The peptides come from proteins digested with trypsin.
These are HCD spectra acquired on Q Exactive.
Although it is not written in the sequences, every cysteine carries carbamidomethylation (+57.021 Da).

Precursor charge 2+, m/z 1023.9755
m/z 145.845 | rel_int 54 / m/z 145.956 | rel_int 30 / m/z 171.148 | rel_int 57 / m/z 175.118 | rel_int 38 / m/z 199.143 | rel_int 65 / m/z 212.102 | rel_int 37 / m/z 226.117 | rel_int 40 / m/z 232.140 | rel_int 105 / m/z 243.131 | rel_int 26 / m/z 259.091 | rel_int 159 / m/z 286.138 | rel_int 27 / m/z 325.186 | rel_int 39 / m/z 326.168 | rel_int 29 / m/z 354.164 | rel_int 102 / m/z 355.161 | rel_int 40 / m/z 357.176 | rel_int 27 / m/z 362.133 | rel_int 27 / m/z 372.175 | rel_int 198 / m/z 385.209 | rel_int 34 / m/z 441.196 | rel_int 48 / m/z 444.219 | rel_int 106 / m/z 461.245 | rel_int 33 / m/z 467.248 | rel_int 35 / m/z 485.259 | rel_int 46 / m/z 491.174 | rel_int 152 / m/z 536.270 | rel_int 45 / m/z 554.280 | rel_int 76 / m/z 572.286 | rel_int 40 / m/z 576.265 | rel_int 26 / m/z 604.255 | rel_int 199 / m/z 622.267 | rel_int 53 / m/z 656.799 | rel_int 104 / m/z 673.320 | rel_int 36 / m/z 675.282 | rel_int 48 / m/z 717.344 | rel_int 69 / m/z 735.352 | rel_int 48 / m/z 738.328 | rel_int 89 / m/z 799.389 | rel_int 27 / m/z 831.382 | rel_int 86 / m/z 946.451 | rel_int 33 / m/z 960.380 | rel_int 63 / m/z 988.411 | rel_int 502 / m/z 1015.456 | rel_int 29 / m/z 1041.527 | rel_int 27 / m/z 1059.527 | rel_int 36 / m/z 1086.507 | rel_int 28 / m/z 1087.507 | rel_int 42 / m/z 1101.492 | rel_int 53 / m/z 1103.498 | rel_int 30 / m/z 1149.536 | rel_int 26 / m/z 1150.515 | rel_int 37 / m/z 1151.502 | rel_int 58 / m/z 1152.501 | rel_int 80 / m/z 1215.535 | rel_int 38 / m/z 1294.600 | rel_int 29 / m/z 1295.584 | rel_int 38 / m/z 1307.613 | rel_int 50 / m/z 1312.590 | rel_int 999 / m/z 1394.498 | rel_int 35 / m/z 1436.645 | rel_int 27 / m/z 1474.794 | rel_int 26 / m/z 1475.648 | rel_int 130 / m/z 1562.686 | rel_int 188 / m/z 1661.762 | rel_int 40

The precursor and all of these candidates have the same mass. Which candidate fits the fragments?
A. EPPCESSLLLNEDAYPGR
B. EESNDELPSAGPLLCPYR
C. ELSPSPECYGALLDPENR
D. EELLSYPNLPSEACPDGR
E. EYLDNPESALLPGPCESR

Chosen: D (EELLSYPNLPSEACPDGR).

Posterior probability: 99%
Annotation: 175.12 y1; 212.10 int(PN); 232.14 y2; 243.13 int(EL); 259.09 b2; 325.19 int(PNL); 354.16 b3-H2O; 372.18 b3; 444.22 y4; 467.25 b4-H2O; 485.26 b4; 554.28 b5-H2O; 572.29 b5; 656.80 y12++; 675.28 y6; 717.34 b6-H2O; 735.35 b6; 738.33 y13++; 946.45 b8; 988.41 y9; 1015.46 p-NH3++; 1041.53 b9-H2O; 1059.53 b9; 1101.49 y10; 1215.54 y11; 1312.59 y12; 1475.65 y13; 1562.69 y14